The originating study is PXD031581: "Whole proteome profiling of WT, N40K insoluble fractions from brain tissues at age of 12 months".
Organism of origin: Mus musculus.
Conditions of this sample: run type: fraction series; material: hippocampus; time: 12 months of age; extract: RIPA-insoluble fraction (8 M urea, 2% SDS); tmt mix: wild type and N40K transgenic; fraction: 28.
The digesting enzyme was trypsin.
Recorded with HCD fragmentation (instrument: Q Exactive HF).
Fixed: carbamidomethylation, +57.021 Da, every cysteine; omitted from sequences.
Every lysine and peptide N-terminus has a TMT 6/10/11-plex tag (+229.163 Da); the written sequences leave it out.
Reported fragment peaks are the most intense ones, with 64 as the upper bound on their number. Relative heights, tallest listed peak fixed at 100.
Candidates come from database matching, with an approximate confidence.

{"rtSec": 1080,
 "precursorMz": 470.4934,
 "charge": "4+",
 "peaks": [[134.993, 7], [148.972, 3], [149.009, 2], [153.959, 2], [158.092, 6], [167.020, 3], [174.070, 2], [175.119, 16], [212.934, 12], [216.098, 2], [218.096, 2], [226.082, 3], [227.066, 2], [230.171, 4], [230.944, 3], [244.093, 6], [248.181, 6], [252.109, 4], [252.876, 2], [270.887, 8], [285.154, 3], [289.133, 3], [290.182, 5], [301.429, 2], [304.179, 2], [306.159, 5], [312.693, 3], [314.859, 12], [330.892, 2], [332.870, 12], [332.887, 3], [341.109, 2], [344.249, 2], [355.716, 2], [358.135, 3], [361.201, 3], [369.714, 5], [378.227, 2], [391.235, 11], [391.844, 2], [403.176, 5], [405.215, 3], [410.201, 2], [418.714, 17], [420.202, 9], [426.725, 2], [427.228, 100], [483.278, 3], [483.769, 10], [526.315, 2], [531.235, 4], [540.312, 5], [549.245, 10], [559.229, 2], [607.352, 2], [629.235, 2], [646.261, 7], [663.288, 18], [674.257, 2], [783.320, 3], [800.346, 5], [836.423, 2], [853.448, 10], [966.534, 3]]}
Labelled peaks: 175.12 is y1 | 306.16 is y2 | 420.20 is y3 | 549.25 is y4 | 663.29 is y5 | 800.35 is y6 | 312.69 is b3²⁺ | 369.71 is b4²⁺ | 853.45 is b5 | 427.23 is b5²⁺ | 285.15 is b5³⁺ | 966.53 is b6 | 483.77 is b6²⁺ | 540.31 is b7²⁺ | 158.09 is y1-NH3 | 289.13 is y2-NH3 | 403.18 is y3-NH3 | 531.24 is y4-H2O | 646.26 is y5-NH3 | 783.32 is y6-NH3 | 607.35 is b3-NH3 | 304.18 is b3-NH3²⁺ | 361.20 is b4-NH3²⁺ | 836.42 is b5-NH3 | 418.71 is b5-NH3²⁺ | 216.10 is internal NE-CO | 226.08 is internal NE-H2O | 244.09 is internal NE | 252.11 is internal HN | 358.14 is internal NEN | 230.17 is whole tag
Match: RTHNDIIHNENMR, probability 99%
Modifications: only the fixed ones
Calculated monoisotopic mass: 1877.9482 Da
Intensity explained: 69%
Backbone bonds with an ion: 10 of 12
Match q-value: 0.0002
Measured neutral mass: 1877.944 Da
Residues the ladder does not order: R1-H3